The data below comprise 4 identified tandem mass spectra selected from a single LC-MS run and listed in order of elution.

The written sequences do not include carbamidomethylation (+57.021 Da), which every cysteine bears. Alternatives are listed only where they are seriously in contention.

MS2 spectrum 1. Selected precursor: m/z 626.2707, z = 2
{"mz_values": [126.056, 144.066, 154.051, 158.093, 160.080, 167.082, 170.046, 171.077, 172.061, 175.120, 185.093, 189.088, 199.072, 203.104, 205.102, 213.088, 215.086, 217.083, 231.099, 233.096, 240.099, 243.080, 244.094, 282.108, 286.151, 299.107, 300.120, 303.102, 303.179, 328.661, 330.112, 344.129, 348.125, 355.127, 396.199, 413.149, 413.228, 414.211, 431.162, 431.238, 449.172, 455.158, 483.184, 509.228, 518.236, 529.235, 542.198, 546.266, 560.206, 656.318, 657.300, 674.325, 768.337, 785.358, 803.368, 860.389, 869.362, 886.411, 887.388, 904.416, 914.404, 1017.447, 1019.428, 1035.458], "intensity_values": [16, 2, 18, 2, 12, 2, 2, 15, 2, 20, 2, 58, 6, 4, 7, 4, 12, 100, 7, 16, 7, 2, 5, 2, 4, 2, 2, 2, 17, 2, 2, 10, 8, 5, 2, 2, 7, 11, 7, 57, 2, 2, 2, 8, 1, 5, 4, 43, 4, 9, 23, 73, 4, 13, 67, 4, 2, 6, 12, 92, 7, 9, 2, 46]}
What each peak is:
158.093	y1-NH3
175.120	y1
189.088	a2
199.072	b2-H2O
203.104	internal TE-CO
205.102	internal MT-CO
213.088	internal TE-H2O
215.086	internal MT-H2O
217.083	b2
231.099	internal TE
233.096	internal MT
244.094	internal QD
286.151	y2-NH3
303.179	y2
328.661	y5-H2O++
330.112	b3-H2O
348.125	b3
413.228	y3-H2O
414.211	y3-NH3
431.162	b4-H2O
431.238	y3
449.172	b4
509.228	y8-H2O++
518.236	y8++
529.235	y4-NH3
546.266	y4
560.206	b5-H2O
656.318	y5-H2O
657.300	y5-NH3
674.325	y5
785.358	y6-H2O
803.368	y6
886.411	y7-H2O
887.388	y7-NH3
904.416	y7
1017.447	y8-H2O
1035.458	y8
Potential peptides:
#1 SEMTEQDQQR: 0.99
Mass error: +5.7 ppm; Cleavages seen: 8 of 9; From protein: Creatine kinase S-type, mitochondrial (CKMT2, P17540)

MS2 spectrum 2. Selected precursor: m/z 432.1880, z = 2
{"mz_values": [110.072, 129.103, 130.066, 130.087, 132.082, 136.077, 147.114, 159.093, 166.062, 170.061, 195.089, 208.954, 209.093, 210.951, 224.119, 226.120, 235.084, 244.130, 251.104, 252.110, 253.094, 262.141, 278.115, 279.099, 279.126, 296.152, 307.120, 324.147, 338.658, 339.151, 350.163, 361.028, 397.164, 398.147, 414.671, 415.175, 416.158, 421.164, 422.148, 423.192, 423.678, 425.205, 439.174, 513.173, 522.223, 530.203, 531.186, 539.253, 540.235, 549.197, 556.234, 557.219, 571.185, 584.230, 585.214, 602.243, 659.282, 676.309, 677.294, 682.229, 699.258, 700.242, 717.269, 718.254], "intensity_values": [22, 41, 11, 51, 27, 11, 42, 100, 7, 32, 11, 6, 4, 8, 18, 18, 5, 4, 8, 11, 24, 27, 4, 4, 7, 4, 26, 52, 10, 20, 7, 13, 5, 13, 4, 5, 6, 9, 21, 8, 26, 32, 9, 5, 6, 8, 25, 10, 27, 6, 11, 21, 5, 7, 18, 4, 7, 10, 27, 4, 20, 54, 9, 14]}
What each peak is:
110.072	H immonium
129.103	y1-H2O
130.087	y1-NH3
136.077	Y immonium
147.114	y1
159.093	W immonium
244.130	y2-H2O
251.104	internal N[Deamidated]Y-CO
253.094	internal HN[Deamidated]
262.141	y2
279.099	internal N[Deamidated]Y
296.152	a2
324.147	b2
339.151	y5++
416.158	internal HN[Deamidated]Y
421.164	b3-H2O
422.148	b3-NH3
423.678	precursor-NH3++
425.205	y3
439.174	b3
522.223	y4-H2O
531.186	internal HN[Deamidated]YD
540.235	y4
584.230	b4-H2O
585.214	b4-NH3
602.243	b4
659.282	y5-H2O
677.294	y5
699.258	b5-H2O
700.242	b5-NH3
717.269	b5
Potential peptides:
#1 WHN[Deamidated]YDK: 0.99
Mass error: +0.6 ppm; Cleavages seen: 5 of 5; From protein: Creatine kinase S-type, mitochondrial (CKMT2, P17540)

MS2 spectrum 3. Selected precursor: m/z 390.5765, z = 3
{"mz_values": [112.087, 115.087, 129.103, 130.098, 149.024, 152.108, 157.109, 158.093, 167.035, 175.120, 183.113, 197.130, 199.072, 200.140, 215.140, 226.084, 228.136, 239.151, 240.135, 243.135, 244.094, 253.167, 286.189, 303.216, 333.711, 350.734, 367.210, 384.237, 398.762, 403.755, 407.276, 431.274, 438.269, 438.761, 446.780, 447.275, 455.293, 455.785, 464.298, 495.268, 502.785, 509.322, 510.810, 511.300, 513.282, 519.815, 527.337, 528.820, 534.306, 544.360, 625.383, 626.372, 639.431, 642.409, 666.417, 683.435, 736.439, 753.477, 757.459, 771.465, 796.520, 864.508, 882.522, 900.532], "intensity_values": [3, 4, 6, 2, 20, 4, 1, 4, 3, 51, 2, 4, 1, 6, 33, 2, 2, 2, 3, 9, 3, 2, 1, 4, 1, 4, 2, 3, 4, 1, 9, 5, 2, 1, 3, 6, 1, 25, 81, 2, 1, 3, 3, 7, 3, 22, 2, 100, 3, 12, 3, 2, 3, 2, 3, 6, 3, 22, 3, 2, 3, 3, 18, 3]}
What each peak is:
112.087	R-NH3 immonium
157.109	y1-H2O
158.093	y1-NH3
175.120	y1
200.140	internal NL-CO
215.140	a2
226.084	internal EN-H2O
228.136	internal NL
243.135	b2
244.094	internal EN
286.189	y2-NH3
303.216	y2
350.734	y5++
384.237	internal NLR
398.762	y6-NH3++
407.276	y6++
431.274	y3
455.785	y7-NH3++
464.298	y7++
513.282	internal ENLR
519.815	y8-H2O++
527.337	y4-NH3
528.820	y8++
544.360	y4
683.435	y5-NH3
796.520	y6-NH3
Potential peptides:
#1 LENLRLQKR: 0.99
Mass error: +3.1 ppm; Cleavages seen: 8 of 8

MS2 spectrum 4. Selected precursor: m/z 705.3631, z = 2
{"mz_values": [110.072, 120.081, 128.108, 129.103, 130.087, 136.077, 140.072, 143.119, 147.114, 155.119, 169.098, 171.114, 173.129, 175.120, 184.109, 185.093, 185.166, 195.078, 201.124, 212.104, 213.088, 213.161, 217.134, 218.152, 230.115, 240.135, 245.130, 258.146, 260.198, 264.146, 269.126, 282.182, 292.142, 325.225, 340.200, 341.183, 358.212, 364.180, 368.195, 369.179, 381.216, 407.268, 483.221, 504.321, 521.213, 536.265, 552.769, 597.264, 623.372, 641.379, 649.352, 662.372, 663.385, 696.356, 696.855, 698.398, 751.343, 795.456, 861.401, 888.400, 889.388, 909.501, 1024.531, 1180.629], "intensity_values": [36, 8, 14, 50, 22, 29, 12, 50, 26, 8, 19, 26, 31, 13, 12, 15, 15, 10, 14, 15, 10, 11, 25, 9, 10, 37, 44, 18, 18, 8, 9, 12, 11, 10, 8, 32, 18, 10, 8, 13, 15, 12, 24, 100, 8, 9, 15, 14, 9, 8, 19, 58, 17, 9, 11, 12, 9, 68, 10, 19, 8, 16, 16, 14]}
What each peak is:
110.072	H immonium
120.081	F immonium
129.103	y1-H2O
130.087	y1-NH3
147.114	y1
212.104	b2-H2O
213.088	b2-NH3
217.134	internal PF-CO
230.115	b2
240.135	internal TGV-H2O
245.130	internal PF
258.146	internal TGV
260.198	y2
269.126	b3-H2O
292.142	internal PGH
358.212	internal PFI
368.195	b4-H2O
369.179	b4-NH3
407.268	y3
483.221	b5-H2O
504.321	y4
536.265	internal PGHPF
597.264	b6-H2O
641.379	y5
649.352	internal PGHPFI
696.356	precursor-H2O++
696.855	precursor-NH3++
698.398	y6
751.343	b8-H2O
795.456	y7
888.400	b9-H2O
889.388	b9-NH3
909.501	y8
1024.531	y9
1180.629	y11
Potential peptides:
#1 QTGVDNPGHPFIK: 0.99
Mass error: +1.2 ppm; Cleavages seen: 10 of 12

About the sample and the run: Source organism: Homo sapiens. For these spectra the fragmentation method was HCD.